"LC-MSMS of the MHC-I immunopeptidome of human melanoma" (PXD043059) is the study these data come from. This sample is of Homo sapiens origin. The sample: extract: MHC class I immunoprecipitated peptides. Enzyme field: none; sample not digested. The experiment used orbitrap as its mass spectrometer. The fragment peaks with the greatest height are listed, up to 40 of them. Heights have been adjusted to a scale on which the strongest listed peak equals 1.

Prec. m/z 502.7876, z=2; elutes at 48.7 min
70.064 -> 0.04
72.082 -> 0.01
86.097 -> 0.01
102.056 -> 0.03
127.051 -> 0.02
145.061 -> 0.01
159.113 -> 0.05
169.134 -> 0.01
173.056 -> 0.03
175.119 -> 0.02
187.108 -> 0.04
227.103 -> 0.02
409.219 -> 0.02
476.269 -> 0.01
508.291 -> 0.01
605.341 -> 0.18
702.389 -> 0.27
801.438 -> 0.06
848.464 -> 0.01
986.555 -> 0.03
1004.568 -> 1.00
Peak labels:
175.119,y1
476.269,y4
187.108,b2
801.438,y7-NH3
159.113,a2
1004.568,prec
72.082,imm(V)
86.097,imm(L/I)
Hits:
1. SVVSRIMGR (0.90)
Theoretical neutral mass: 1003.5597 Da; Precursor error: +1.0 ppm; Matched intensity: 64%; Bond coverage: 3 of 8; Protein: Ankyrin repeat and KH domain-containing protein 1 (ANKHD1, Q8IWZ3); Location: 1705-1713; Species: Homo sapiens; Neutral mass: 1003.561 Da; Order not shown by the fragments: S1-V2, V3-R5, I6-G8
Likely interfering peptide: GDEPPVFSR (2+, m/z 502.25): b2 173.056, y3 409.219, y4 508.291, y5 605.341, y6 702.389